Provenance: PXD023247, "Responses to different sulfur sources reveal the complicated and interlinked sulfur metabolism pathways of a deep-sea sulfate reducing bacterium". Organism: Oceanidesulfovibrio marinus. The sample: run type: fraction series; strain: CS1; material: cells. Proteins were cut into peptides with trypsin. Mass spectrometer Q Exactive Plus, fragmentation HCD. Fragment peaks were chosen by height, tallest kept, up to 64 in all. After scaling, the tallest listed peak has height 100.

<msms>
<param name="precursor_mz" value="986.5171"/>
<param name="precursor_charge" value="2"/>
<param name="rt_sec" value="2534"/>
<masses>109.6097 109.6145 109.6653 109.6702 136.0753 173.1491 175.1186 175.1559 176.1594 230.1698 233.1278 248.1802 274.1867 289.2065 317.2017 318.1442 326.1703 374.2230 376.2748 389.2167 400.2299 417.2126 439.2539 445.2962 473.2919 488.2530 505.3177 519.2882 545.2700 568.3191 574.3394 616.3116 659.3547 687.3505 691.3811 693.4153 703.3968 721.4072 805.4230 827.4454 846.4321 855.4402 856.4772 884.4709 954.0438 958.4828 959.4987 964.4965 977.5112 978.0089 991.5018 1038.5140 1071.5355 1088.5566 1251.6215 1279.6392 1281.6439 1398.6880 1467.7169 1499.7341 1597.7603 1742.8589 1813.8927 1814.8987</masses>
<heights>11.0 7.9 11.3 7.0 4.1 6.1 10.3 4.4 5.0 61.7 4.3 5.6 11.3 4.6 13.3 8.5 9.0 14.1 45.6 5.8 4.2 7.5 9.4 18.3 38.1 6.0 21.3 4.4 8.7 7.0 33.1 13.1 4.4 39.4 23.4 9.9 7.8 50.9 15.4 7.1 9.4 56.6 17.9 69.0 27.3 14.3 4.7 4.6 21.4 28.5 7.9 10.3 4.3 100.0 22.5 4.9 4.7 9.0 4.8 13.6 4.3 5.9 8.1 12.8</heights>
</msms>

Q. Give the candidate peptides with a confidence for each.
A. (tmt)-SGVTFYPWNGEEK(tmt)
Reliability: secure, 99%

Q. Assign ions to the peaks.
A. 136.0753 is Imm-Y, 230.1698 is whole tag, 289.2065 is a1, 317.2017 is b1, 374.2230 is b2, 376.2748 is y1, 445.2962 is a3, 473.2919 is b3, 505.3177 is y2, 574.3394 is b4, 691.3811 is y4, 693.4153 is a5, 703.3968 is b5-H2O, 721.4072 is b5, 805.4230 is y5, 856.4772 is a6, 884.4709 is b6, 977.5112 is prec-H2O 2+, 978.0089 is prec-NH3 2+, 991.5018 is y6, 1071.5355 is y7-NH3, 1088.5566 is y7, 1251.6215 is y8, 1281.6439 is b9, 1398.6880 is y9, 1467.7169 is b11, 1499.7341 is y10

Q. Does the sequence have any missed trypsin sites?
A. It has none.

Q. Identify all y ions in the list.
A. y1, y2, y4, y5, y6, y7, y8, y9 and y10.

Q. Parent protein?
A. PAS domain-containing protein (E8L03_18510, A0ABX6NJG5), residues 240 to 252; it is shared, with other genes numbering 1.

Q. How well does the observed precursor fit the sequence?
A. By calculation the m/z is 986.5145, which means an error of +2.7 ppm.